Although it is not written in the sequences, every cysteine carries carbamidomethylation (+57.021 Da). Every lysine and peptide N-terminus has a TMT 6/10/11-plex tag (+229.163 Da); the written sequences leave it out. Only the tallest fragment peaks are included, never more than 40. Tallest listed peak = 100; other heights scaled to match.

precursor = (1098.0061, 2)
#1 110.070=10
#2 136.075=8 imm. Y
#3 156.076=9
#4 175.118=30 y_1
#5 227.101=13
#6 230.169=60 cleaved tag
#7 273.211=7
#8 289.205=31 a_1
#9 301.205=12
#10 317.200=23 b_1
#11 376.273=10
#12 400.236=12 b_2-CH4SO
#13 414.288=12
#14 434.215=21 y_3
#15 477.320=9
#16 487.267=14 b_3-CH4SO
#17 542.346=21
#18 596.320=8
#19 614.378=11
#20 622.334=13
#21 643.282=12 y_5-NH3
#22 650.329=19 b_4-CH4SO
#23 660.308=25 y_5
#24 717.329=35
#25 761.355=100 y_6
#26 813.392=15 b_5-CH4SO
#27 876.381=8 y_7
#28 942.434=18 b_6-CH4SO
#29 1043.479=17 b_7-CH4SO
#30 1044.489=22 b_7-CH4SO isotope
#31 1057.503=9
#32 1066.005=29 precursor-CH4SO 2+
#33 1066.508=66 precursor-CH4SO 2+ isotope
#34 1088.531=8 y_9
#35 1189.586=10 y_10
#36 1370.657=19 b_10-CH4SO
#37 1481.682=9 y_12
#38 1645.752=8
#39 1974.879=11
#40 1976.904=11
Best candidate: SM[Oxidation]SYYETVLDTPEMQR
Confidence in the match: 99%
Chemical formula: C91[13C]4H148N21[15N]O33S2; Error: -6.8 ppm; Intensity explained: 74%; Backbone bonds with an ion: 9 of 15; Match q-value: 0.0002; Observed mass: 2193.998 Da; Residues the ladder does not order: M2-Y4, Y5-E6, V8-L9, P12-E13, M14-Q15

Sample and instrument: They suggest casein labelled with tandem mass tags (TMT) and measured in four runs, possibly as a method or standard test. Protease used: trypsin. Acquired with HCD fragmentation.